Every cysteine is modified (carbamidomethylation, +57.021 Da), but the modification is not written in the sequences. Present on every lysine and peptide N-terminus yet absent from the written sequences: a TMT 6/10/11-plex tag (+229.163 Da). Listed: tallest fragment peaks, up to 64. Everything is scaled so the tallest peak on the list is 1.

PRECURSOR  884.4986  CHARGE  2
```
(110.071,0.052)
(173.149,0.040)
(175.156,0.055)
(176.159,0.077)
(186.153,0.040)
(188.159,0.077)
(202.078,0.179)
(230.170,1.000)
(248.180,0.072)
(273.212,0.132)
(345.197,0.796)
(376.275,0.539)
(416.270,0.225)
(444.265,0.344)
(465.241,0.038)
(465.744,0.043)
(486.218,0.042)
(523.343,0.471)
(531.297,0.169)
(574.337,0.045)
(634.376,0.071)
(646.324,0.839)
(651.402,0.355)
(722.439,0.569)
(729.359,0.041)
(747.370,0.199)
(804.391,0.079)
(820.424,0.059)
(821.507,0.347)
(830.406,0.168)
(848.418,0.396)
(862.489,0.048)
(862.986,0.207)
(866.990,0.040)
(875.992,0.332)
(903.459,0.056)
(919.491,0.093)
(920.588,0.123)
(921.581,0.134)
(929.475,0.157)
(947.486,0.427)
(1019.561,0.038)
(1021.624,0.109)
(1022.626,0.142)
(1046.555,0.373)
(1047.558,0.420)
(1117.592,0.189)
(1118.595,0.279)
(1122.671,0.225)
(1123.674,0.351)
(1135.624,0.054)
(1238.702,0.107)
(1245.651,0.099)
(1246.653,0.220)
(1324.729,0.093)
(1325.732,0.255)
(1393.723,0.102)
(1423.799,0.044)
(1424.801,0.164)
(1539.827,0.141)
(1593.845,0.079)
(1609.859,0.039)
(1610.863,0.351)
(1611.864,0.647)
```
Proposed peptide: DVSDTTVVAQFK
How sure: 99%
Alternative assignments: none
Mods: only the fixed ones | Elemental formula: C73[13C]8H132N16[15N]2O25 | Theoretical neutral mass: 1766.9820 Da | Cleavages seen: 11 of 11 | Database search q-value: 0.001 | From protein: Isoleucine--tRNA ligase (ileS, A0AAD0YX32) | Protein positions: 203-214 | Neutral mass: 1766.983 Da | Order not shown by the fragments: none
Peak identities:
intact tag: 230.170
b1: 345.197
y1: 376.275
a2: 416.270
b2: 444.265
y2: 523.343
b3: 531.297
y3-17: 634.376
b4: 646.324
y3: 651.402
y4: 722.439
b5-18: 729.359
b5: 747.370
a6: 820.424
y5: 821.507
b6-18: 830.406
b6: 848.418
prec-17^2: 875.992
a7: 919.491
b7-18: 929.475
b7: 947.486
y7: 1021.624
b8: 1046.555
b8 iso1: 1047.558
b9: 1117.592
y8: 1122.671
b10: 1245.651
y10: 1324.729
y11: 1423.799

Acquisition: The sample under study is from Chryseobacterium sp. P567. Conditions of this sample: strain: WX1; material: cells; time: 24 h; medium: doxycycline degradation medium. Protein digestion was performed with trypsin. Measured on Orbitrap Exploris 480 (HCD).